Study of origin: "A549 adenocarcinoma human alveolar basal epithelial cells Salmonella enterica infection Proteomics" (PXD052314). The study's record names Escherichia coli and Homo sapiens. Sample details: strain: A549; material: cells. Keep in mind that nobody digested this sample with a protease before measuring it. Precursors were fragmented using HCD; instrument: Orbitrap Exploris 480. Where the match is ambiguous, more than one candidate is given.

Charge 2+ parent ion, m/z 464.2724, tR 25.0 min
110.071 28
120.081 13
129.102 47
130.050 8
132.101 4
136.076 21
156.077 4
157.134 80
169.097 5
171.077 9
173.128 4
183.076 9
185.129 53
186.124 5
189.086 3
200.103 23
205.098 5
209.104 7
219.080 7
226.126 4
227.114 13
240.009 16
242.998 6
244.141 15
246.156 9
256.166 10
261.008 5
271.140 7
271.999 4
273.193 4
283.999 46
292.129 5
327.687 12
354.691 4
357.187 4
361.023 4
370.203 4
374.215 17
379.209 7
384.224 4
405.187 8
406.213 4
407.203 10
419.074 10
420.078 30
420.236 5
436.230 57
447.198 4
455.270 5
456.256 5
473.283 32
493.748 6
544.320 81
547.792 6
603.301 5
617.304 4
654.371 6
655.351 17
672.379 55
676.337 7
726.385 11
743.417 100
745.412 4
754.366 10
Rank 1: ALAQAVQRA (prob. 99%)
PTMs: none
Chemical formula: C39H70N14O12
Theoretical neutral mass: 926.5298 Da
Share of listed intensity explained: 50%
Cleavages seen: 6 of 8
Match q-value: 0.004
Protein match: C-1-tetrahydrofolate synthase, cytoplasmic (MTHFD1, P11586)
Protein positions: 797-805
Neutral mass: 926.530 Da
Peak identities: 157.13 a2 | 185.13 b2 | 200.10 internal AQ | 246.16 y2 | 256.17 b3 | 271.14 internal AQA | 357.19 y3-NH3 | 374.22 y3 | 384.22 b4 | 455.27 precursor-H2O²⁺ | 456.26 y4-NH3 | 473.28 y4 | 544.32 y5 | 655.35 y6-NH3 | 672.38 y6 | 726.39 y7-NH3 | 743.42 y7